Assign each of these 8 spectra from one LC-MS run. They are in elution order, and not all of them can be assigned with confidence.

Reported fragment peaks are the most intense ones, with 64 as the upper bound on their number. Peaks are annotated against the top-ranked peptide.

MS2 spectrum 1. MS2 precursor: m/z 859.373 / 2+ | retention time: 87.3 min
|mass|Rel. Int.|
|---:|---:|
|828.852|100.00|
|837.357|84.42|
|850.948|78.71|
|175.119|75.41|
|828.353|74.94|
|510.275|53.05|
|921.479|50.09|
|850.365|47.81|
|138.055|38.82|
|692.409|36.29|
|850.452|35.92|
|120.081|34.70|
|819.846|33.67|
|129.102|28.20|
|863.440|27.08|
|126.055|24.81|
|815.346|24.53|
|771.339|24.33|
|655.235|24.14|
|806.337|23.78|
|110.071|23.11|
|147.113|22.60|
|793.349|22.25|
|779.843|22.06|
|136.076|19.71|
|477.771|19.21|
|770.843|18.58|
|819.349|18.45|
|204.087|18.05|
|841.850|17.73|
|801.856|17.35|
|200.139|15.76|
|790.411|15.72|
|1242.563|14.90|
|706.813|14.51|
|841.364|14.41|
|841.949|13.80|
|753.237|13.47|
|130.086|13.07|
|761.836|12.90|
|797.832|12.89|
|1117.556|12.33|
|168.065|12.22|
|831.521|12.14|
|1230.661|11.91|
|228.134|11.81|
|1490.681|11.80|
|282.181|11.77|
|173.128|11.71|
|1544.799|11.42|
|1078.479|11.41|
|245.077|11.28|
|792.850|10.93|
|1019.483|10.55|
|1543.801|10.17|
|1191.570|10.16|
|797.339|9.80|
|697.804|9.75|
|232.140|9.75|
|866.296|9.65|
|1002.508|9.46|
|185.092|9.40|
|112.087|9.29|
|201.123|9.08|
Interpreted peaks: 175.12 y1 +R | 232.14 y2 +G | 692.41 y6 | 921.48 y9 +GGD | 801.86 y15++ | 245.08 b2 +DE | 790.41 y7-NH3 | 792.85 y15-H2O++ | 793.35 y15-NH3++ | 850.37 precursor-H2O++ | 112.09 immonium R-NH3 | 120.08 immonium F
Best match: DENATLDGGDVLFTGR with a calcium ion in place of two protons (+37.947 Da) (unlocalised)
Est. probability: 0.30
Runners-up: something unlisted, probability 0.70

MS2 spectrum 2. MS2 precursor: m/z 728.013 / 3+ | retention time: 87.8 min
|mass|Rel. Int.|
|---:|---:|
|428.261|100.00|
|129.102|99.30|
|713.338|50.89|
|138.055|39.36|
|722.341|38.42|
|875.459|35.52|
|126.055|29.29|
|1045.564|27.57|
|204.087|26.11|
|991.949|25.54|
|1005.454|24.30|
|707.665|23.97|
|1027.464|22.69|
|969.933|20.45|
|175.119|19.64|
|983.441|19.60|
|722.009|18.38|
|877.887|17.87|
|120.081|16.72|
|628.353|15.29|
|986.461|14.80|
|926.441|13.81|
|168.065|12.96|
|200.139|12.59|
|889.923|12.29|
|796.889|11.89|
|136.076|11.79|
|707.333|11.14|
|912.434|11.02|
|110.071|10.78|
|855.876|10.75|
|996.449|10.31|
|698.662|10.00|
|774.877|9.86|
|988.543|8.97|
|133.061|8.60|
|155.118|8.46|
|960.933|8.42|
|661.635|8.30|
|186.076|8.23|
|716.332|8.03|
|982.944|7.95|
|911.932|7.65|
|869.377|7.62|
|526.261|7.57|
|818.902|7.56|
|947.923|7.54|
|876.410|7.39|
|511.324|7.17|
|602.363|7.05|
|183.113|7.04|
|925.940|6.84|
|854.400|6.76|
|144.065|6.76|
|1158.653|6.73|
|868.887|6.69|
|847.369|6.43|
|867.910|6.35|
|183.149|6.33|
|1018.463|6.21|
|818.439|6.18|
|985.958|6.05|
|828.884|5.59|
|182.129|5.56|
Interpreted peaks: 175.12 y1 +R | 428.26 y4 +PVG | 876.41 y16++ | 911.93 y17++ +A | 991.95 y18++ +C[+57.0215] | 661.64 y18+++ | 1027.46 y19++ +A | 200.14 b2 +KA | 877.89 b16++ | 526.26 y5-NH3 | 982.94 y18-H2O++ | 983.44 y18-NH3++ | 1018.46 y19-H2O++ | 182.13 b2-H2O | 183.11 b2-NH3 | 868.89 b16-H2O++ | 869.38 b16-NH3++ | 722.01 precursor-H2O+++ | 722.34 precursor-NH3+++ | 912.43 y17++ M+1
Best match: KAC[+57.0215]ADATLSQITNNIDPVGR, carrying a calcium ion in place of two protons (+37.947 Da) at an undetermined site
Est. probability: 0.40
Runners-up: something unlisted, probability 0.60

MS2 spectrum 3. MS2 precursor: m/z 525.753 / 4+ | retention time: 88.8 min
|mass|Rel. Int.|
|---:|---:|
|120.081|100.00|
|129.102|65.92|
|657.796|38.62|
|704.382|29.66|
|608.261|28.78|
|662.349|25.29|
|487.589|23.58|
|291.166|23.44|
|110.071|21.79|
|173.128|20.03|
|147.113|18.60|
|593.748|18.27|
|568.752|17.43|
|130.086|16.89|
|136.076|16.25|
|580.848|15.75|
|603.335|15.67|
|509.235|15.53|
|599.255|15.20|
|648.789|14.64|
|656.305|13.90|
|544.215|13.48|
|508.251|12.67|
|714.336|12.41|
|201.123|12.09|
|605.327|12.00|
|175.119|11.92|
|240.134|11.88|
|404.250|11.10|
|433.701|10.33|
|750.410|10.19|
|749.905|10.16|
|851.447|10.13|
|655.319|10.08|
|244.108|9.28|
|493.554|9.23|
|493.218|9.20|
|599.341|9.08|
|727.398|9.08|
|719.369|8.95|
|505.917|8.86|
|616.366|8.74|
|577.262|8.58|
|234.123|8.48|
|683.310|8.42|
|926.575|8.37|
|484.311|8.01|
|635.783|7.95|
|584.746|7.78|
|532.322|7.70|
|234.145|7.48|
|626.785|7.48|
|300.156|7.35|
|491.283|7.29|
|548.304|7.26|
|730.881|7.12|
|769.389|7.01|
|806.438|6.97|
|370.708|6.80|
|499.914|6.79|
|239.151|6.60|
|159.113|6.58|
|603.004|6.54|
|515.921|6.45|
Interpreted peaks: 147.11 y1 +K | 234.15 y2 +S | 291.17 y3 +G | 404.25 y4 +L | 491.28 y5 +S | 548.30 y6 +G | 605.33 y7 +G | 719.37 y8 +N | 493.22 y10++ +VE[+37.9469] | 608.26 y12++ +TE | 657.80 y13++ +V | 714.34 y14++ +L | 129.10 y1-H2O | 130.09 y1-NH3 | 599.26 y12-H2O++ | 648.79 y13-H2O++ | 239.15 b2-H2O | 240.13 b2-NH3 | 120.08 b2-H2O++ | 508.25 b5-H2O | 509.24 b5-NH3 | 655.32 b6-H2O | 656.31 b6-NH3 | 769.39 b7-NH3 | 173.13 internal VT-CO | 201.12 internal VT
Best match: QKGPDFLVTEVENGGSLGSK with a calcium ion in place of two protons (+37.947 Da); the site is not settled
Est. probability: 0.90
Runners-up: none found

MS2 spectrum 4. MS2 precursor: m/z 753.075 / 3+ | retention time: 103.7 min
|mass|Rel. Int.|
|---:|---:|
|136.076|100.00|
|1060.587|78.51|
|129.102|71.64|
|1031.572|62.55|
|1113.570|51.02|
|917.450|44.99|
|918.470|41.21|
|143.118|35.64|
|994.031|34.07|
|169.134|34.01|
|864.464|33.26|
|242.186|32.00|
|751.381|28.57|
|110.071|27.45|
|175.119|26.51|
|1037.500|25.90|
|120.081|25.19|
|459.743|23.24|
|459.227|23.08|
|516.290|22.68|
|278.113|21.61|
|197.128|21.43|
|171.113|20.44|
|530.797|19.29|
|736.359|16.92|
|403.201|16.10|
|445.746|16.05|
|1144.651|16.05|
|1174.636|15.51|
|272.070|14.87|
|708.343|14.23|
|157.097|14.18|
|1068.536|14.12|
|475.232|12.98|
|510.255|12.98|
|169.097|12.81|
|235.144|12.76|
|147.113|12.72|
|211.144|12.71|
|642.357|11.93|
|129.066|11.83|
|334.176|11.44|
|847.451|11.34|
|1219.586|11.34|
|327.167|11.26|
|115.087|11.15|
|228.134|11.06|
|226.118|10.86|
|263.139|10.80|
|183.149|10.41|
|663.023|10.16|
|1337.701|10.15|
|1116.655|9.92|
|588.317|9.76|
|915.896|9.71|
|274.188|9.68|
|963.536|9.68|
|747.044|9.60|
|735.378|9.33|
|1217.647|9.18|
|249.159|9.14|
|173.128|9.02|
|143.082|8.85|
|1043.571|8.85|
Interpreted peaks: 175.12 y1 +R | 917.45 y8 | 459.23 y8++ | 1113.57 y10 +PV | 708.34 b6 | 403.20 b7++ +P | 918.47 b8 +L | 459.74 b8++ | 1031.57 b9 +I | 516.29 b9++ | 1144.65 b10 +I | 1116.66 a10 | 110.07 immonium H | 120.08 immonium F
Best match: AHVREDPLIIPVPASENPFR
Est. probability: 0.90
Runners-up: none found
Species: Bos taurus

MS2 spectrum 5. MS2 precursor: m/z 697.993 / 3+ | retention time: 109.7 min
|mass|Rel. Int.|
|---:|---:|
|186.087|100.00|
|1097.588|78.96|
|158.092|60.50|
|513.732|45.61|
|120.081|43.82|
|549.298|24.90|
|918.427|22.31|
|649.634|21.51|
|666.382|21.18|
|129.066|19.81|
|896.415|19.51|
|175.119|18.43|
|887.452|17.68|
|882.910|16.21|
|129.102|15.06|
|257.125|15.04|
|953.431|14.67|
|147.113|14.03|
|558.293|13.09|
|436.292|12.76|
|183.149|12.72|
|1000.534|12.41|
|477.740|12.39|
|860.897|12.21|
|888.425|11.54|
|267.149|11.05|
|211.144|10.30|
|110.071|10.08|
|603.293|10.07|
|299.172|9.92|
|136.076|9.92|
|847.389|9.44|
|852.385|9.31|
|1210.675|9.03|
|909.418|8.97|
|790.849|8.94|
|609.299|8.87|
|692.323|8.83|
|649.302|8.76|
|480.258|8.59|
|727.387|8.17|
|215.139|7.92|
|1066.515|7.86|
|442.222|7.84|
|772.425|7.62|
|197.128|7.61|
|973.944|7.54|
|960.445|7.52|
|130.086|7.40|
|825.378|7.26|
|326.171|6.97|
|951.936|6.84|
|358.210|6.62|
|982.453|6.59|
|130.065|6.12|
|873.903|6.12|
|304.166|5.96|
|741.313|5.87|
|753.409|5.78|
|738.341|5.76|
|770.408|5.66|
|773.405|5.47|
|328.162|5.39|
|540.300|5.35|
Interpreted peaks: 175.12 y1 +R | 480.26 y4 +SFA | 609.30 y5 +E | 738.34 y6 +E | 852.39 y7 +N | 953.43 y8 +T | 1066.52 y9 +I | 741.31 y12++ +VYD[+37.9469] | 790.85 y13++ +V | 847.39 y14++ +I | 882.91 y15++ +A | 918.43 y16++ +A | 982.45 y17++ +Q | 129.07 b2 +GA | 257.13 b3 +Q | 328.16 b4 +A | 158.09 y1-NH3 | 873.90 y15-H2O++ | 909.42 y16-H2O++ | 973.94 y17-NH3++ | 692.32 precursor-NH3+++ | 120.08 immonium F | 136.08 immonium Y
Best match: GAQAAIVVYDITNEESFAR with a calcium ion in place of two protons (+37.947 Da); the site is not settled
Est. probability: 0.90
Runners-up: none found
Species: Bos taurus

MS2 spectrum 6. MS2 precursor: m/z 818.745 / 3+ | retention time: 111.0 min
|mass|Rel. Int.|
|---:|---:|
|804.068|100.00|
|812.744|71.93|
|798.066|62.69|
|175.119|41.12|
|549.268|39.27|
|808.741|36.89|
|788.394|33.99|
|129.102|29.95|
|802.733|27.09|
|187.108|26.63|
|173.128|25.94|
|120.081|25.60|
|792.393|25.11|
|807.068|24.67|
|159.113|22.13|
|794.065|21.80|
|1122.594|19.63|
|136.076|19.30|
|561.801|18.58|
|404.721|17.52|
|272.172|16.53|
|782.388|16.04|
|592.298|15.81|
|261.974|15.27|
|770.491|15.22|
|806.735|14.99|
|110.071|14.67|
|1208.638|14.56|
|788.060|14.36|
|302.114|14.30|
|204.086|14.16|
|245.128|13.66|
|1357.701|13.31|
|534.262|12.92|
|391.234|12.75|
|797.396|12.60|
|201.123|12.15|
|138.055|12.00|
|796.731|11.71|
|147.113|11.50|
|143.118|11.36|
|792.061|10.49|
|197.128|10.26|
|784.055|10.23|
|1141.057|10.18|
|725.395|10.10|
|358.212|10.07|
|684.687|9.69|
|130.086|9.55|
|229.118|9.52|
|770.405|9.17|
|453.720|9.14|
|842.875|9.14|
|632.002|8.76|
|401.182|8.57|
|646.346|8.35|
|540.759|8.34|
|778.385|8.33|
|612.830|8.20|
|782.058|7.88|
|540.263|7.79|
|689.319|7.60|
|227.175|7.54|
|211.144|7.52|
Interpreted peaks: none made
Best match: unidentified

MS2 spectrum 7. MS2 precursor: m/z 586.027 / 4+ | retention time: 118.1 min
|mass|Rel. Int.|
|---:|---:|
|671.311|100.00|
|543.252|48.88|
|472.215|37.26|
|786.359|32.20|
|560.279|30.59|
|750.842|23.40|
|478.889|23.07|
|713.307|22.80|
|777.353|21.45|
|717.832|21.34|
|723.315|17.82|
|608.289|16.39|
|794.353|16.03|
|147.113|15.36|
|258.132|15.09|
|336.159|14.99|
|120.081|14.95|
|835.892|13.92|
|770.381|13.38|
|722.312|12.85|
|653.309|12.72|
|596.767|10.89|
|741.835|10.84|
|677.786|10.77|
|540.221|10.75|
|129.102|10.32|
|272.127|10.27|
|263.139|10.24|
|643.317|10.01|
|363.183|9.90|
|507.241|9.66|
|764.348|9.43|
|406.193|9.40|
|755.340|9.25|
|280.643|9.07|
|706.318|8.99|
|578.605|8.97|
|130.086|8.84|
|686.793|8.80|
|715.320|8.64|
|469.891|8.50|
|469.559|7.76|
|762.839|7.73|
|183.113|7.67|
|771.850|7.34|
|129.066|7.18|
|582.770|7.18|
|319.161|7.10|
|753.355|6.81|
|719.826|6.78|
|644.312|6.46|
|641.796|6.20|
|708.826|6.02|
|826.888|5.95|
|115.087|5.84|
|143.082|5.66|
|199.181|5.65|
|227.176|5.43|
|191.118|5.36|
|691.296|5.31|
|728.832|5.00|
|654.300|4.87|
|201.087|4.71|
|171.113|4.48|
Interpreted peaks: 147.11 y1 +K | 319.16 y3 +GD | 406.19 y4 +S | 507.24 y5 +T | 608.29 y6 +T | 723.32 y7 +D | 794.35 y8 +A | 715.32 y13++ | 750.84 y14++ +A | 786.36 y15++ +A | 835.89 y16++ +V | 472.22 b4 | 543.25 b5 +A | 272.13 b5++ | 671.31 b6 +Q | 336.16 b6++ | 770.38 b7 +V | 540.22 b10++ +AAE[+37.9469] | 596.77 b11++ +I | 653.31 b12++ +L | 717.83 b13++ +E | 129.10 y1-H2O | 130.09 y1-NH3 | 706.32 y13-H2O++ | 741.84 y14-H2O++ | 777.35 y15-H2O++ | 826.89 y16-H2O++ | 753.36 b7-NH3 | 708.83 b13-H2O++ | 643.32 a6 | 115.09 internal AA-CO | 143.08 internal AA | 171.11 internal VA | 199.18 internal IL-CO | 227.18 internal IL
Best match: AREDAQVAAEILEIADTTSGDK and a calcium ion in place of two protons (+37.947 Da), position not fixed by the fragments
Est. probability: 0.90
Runners-up: none found
Species: Bos taurus

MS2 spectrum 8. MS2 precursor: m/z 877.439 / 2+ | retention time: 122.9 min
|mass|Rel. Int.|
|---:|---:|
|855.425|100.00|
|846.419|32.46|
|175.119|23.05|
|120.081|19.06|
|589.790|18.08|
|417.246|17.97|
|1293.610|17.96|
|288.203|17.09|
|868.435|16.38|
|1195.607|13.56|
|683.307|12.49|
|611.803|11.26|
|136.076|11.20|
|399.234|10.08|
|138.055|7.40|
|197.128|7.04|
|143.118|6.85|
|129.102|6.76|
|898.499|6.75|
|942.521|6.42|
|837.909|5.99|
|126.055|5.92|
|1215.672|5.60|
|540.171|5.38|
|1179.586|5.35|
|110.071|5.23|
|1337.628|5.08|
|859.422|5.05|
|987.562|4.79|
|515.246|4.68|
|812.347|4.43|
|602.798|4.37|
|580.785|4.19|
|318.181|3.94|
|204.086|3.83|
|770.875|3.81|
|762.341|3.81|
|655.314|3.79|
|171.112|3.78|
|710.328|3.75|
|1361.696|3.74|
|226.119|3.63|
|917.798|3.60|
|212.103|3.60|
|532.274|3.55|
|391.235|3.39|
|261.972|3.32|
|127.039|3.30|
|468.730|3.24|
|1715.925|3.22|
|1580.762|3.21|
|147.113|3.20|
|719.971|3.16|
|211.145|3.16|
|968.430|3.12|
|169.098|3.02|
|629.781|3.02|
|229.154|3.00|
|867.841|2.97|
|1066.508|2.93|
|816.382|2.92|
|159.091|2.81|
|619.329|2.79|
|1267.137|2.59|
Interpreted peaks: 175.12 y1 +R | 288.20 y2 +I | 532.27 y4 +DE | 942.52 y8 | 171.11 b2 +AV | 318.18 b3 +F | 417.25 b4 +V | 683.31 b6 +D[+37.9469]L | 812.35 b7 +E | 1337.63 b12 | 515.25 y4-NH3 | 399.23 b4-H2O | 143.12 a2 | 655.31 a6 | 868.44 precursor-H2O++ | 120.08 immonium F
Best match: AVFVDLEPTVIDEIR with a calcium ion in place of two protons (+37.947 Da) (unlocalised)
Est. probability: 0.90
Runners-up: none found
Species: Bos taurus

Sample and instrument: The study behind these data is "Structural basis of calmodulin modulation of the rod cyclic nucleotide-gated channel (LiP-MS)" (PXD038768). Derived from Bos taurus. Proteins were proteolysed with trypsin. For these measurements the instrument was Orbitrap Exploris 480 and fragmentation was done by HCD.